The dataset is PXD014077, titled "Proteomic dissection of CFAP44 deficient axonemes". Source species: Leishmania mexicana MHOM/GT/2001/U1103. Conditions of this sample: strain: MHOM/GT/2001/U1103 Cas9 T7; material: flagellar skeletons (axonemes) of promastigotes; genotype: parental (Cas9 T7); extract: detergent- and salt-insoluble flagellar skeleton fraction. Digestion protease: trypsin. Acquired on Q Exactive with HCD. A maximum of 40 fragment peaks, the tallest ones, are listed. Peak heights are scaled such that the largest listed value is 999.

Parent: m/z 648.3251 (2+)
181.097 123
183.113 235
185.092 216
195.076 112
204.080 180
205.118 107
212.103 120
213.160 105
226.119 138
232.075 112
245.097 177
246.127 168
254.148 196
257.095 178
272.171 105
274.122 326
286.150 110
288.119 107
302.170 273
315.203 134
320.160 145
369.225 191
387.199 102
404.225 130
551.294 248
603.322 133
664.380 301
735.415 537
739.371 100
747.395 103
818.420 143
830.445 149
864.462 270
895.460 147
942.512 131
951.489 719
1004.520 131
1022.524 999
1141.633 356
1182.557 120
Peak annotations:
mz,ion
404.225,y3
551.294,y4
664.380,y5
735.415,y6
864.462,y7
951.489,y8
1022.524,y9
1182.557,y10
274.122,b2
286.150,y2-NH3
387.199,y3-NH3
1004.520,y9-H2O
246.127,a2
204.080,internal C[Carbamidomethyl]A-CO
232.075,internal C[Carbamidomethyl]A
288.119,internal ASE
Potential peptides:
* LC[Carbamidomethyl]ASEALFTQR	very strong, 99%
Molecular formula: C55H90N16O18S
Monoisotopic mass: 1294.6340 Da
Precursor mass error: +1.3 ppm
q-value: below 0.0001